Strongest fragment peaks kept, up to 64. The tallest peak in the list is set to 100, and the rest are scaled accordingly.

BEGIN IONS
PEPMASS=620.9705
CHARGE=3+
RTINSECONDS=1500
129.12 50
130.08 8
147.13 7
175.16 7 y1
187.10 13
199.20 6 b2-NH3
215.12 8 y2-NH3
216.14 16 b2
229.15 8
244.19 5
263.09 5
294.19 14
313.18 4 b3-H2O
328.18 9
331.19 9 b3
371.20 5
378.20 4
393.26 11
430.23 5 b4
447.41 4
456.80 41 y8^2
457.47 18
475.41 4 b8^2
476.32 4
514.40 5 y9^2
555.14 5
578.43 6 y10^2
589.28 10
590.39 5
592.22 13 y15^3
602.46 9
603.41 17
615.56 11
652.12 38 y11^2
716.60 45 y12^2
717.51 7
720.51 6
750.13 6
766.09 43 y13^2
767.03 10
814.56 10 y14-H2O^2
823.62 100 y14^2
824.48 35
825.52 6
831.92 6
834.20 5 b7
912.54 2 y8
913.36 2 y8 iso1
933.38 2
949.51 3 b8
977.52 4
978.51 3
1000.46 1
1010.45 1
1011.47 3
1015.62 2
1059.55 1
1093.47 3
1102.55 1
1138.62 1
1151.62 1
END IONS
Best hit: SKDVEFQDGWPRSPGR
Match probability: 0.99
Lower-ranked matches: none found
Bond coverage: 9 of 15 | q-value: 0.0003 | Protein's organism: Mus musculus

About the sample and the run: organism=Mus musculus. Proteolysis was carried out with trypsin. The fragmentation method was HCD, and the measurements were made on Orbitrap Fusion. Low-resolution MS/MS; allow 0.5 m/z on fragment masses.